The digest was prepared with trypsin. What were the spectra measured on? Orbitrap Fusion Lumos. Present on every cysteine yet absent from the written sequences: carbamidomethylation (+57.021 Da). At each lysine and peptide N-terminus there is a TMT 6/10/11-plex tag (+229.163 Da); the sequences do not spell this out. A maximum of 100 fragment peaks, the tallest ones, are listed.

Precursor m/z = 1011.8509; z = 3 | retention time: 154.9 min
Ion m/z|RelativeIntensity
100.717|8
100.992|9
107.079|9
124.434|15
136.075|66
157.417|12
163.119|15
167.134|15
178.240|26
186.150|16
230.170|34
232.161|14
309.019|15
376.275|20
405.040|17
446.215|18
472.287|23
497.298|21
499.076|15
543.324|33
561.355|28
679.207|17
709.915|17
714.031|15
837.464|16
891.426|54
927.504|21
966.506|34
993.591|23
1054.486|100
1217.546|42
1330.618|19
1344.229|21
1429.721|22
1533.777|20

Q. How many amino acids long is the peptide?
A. Number of residues: 21.

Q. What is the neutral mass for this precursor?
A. Computed: 3032.531 Da. Method: (m/z − 1.00728) × 3.

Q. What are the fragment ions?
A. 376.275 [y1], 561.355 [y3], 837.464 [y5], 966.506 [y6], 1533.777 [y11], 891.426 [b5], 1054.486 [b6], 1217.546 [b7], 1330.618 [b8], 1429.721 [b9], 136.075 [imm Y], 230.170 [tag ion]

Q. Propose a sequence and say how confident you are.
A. MLCEQYYLVAPELEVEEFNAK
Match probability: 99%
Lower-ranked matches: n/a